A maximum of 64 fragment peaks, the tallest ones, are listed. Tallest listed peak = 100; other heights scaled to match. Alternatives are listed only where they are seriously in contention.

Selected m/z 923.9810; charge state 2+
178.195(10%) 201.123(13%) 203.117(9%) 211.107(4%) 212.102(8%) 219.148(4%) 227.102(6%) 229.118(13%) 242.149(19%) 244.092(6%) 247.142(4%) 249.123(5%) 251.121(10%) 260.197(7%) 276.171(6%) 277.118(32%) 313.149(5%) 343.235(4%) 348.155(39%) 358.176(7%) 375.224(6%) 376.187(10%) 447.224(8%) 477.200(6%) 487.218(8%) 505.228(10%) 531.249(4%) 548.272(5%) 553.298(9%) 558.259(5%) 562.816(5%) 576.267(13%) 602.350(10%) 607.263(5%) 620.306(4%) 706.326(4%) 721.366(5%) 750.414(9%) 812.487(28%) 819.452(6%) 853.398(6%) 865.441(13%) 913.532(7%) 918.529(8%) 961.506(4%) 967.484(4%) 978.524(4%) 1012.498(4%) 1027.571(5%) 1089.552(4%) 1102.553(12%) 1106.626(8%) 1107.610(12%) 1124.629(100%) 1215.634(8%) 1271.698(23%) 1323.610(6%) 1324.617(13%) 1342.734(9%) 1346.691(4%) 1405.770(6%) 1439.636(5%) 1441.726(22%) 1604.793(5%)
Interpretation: EVFEAFPNTPINIDIK, firm, 99%
Modifications: none
Theoretical neutral mass: 1845.9513 Da
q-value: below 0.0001
Protein match: Lysophospholipase D GDPD1 (GDPD1, Q8N9F7)
Measured neutral mass: 1845.947 Da
Order not fixed by the main ion series: E1-V2, P10-I11, N12-I13, I15-K16
Assigned peaks: 260.20 (y2), 375.22 (y3), 602.35 (y5), 812.49 (y7), 913.53 (y8), 1027.57 (y9), 1124.63 (y10), 562.82 (y10(2+)), 1271.70 (y11), 1342.73 (y12), 229.12 (b2), 376.19 (b3), 505.23 (b4), 576.27 (b5), 1106.63 (y10-H2O), 1107.61 (y10-NH3), 211.11 (b2-H2O), 358.18 (b3-H2O), 487.22 (b4-H2O), 558.26 (b5-H2O), 201.12 (a2), 548.27 (a5), 212.10 (int(PN)), 219.15 (int(VF-CO)), 247.14 (int(VF)), 249.12 (int(FE-CO)), 277.12 (int(FE)), 313.15 (int(PNT)), 348.16 (int(FEA)), 447.22 (int(VFEA)), 553.30 (int(PINID))

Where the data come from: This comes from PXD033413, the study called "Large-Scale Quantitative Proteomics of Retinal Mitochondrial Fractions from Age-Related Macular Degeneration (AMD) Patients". Sampled organism(s): Homo sapiens. Conditions of this sample: material: retinal pigment epithelium, organelle-enriched fraction; clinical group: no AMD (Minnesota Grading System stage 1). Protease for the digest: trypsin. MS instrument: Orbitrap Fusion Lumos.